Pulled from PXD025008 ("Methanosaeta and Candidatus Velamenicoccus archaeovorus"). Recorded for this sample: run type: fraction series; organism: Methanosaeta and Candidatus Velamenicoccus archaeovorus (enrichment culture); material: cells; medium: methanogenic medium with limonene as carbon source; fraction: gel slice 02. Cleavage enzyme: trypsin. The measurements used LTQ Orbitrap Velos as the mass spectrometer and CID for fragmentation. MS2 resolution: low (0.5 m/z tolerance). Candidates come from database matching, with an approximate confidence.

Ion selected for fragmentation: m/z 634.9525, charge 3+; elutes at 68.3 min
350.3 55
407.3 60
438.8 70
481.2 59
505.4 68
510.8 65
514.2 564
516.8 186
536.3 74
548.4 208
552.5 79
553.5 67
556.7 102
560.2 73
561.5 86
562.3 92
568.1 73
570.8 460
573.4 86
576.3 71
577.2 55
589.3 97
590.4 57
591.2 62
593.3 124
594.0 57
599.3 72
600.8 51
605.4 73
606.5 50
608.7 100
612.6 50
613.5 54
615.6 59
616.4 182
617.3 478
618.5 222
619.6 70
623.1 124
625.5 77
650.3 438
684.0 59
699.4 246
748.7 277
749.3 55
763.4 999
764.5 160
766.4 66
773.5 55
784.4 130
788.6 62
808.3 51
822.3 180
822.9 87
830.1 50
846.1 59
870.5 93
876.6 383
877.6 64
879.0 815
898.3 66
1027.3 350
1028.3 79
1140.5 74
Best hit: M[Oxidation]M[Oxidation]DASSENEILNEFLK
Certainty: high, 99%
Calculated monoisotopic mass: 1901.8387 Da
Explained intensity: 57%
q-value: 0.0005
Observed mass: 1901.836 Da
Order taken from the database: M1-A4, S6-E7
Fragment ions: 407.3 is y3, 536.3 is y4, 650.3 is y5, 763.4 is y6, 876.6 is y7, 438.8 is y7 2+, 560.2 is y9 2+, 481.2 is b4, 568.1 is b5, 784.4 is b7, 898.3 is b8, 1027.3 is b9, 514.2 is b9 2+, 1140.5 is b10, 570.8 is b10 2+, 748.7 is b13 2+, 822.3 is b14 2+, 879.0 is b15 2+, 764.5 is y6 isotope, 877.6 is y7 isotope, 1028.3 is b9 isotope